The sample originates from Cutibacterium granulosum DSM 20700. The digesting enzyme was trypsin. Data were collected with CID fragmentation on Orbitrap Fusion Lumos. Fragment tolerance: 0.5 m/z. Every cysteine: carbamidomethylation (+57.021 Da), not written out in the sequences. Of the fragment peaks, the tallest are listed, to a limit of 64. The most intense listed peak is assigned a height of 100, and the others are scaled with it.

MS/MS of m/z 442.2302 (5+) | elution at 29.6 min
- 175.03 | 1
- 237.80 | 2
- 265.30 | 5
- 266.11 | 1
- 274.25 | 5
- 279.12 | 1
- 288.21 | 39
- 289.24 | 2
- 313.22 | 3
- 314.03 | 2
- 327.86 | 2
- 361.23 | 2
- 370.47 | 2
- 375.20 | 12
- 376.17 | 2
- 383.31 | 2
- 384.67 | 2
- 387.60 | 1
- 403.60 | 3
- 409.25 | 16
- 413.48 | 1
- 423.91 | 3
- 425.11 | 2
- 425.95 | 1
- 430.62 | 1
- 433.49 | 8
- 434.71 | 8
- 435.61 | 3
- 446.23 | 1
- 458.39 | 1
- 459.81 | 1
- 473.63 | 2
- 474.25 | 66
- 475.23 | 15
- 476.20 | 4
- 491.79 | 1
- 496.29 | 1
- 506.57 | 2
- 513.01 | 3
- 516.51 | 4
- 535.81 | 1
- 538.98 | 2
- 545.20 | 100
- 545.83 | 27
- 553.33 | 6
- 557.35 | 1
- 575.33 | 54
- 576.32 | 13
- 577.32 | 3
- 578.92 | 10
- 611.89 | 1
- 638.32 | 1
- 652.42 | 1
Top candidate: RSMVTPDMIGHTIGVHDGRK
Confidence: secure
Molecular formula: C92H155N31O28S2
Precursor mass error: +2.1 ppm
Matched intensity: 70%
Cleavages seen: 5 of 19
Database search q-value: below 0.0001
Taxon: Cutibacterium granulosum
Precursor neutral mass: 2206.115 Da
Residues the ladder does not order: R1-M3, P6-I9, G10-H11, T12-K20
Identified fragments: 545.20 y(15)+++ or b(10)++, 474.25 b(4), 575.33 b(5), 288.21 b(5)++, 409.25 b(11)+++, 576.32 b(5) 13C, 375.20 b(3), 578.92 y(16)+++, 516.51 b(9)++, 237.80 b(4)++, 376.17 b(3) 13C